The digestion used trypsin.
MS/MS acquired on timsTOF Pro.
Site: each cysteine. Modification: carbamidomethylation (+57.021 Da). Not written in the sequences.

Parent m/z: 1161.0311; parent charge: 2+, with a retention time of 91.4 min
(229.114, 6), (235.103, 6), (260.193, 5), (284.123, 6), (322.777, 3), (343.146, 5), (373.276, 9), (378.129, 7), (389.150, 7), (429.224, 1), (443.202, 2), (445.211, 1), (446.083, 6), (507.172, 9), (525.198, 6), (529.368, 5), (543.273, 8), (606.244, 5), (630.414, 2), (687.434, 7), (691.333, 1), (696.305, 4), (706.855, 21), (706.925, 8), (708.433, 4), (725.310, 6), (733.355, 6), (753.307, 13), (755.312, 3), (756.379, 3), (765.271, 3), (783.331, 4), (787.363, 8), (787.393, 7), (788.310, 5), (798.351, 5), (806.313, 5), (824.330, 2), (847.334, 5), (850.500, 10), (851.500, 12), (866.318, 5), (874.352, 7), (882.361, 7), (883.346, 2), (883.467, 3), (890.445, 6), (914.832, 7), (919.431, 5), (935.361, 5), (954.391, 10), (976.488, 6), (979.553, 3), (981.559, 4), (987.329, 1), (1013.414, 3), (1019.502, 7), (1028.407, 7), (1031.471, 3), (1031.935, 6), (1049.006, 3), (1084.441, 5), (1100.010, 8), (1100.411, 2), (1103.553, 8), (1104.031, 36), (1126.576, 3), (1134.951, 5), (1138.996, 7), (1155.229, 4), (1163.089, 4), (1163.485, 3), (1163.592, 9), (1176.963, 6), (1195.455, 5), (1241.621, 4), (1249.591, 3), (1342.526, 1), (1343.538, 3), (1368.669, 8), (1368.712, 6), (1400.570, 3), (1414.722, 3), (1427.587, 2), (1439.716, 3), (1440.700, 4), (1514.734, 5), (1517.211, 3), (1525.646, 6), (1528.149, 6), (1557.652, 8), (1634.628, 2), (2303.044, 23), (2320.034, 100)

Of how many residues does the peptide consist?
20 residues.

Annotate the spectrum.
b6 (753.31) | y8 (850.50) | y3 (373.28) | y12 (1368.67) | b3 (378.13) | y7 (687.43) | b7 (882.36) | b4 (525.20) | a6 (725.31) | b10-H2O (1195.46) | y2 (260.19) | y5 (529.37) | b8-H2O (935.36) | y13 (1439.72) | y9 (979.55) | y6 (630.41) | b13 (1634.63) | b11 (1342.53)

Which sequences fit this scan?
FDDFEVEAEMEEYGTGVILK
Assignment confidence: 99%
Next best: none

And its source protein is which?
Alpha-2-macroglobulin (LOC106580937, A0ABM3DLD8, Salmo salar), residues 313 to 332 (shared; other genes: 1).

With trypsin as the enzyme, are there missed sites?
No site was missed.

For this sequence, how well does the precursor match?
With a calculated m/z of 1161.0301, the error comes to +0.8 ppm.

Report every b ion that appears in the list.
b3, b4, b6, b7, b11 and b13.